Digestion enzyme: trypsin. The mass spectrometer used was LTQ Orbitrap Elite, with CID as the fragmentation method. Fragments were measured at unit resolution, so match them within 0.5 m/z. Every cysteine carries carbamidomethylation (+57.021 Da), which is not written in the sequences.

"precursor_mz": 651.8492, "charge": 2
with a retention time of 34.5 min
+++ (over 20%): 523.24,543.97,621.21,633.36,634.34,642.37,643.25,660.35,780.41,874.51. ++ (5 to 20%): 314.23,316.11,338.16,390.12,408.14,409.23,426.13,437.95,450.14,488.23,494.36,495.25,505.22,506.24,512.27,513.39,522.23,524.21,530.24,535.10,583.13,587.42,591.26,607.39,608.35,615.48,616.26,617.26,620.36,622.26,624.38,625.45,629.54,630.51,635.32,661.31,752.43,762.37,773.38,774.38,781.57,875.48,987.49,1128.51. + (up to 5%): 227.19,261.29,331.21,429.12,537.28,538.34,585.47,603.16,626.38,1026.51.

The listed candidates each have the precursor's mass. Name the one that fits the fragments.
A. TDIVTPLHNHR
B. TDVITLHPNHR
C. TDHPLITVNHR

The peptide is TDVITLHPNHR (B).

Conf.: almost certain
Explained peaks:
426.13: y3
523.24: y4
660.35: y5
773.38: y6
874.51: y7
437.95: y7²⁺
987.49: y8
494.36: y8²⁺
543.97: y9²⁺
316.11: b3
429.12: b4
530.24: b5
780.41: b7
1128.51: b10
408.14: y3-H2O
505.22: y4-H2O
512.27: b5-H2O
762.37: b7-H2O
752.43: a7
642.37: p-H2O²⁺
513.39: b5-H2O iso1
524.21: y4 iso1
661.31: y5 iso1
774.38: y6 iso1
781.57: b7 iso1
875.48: y7 iso1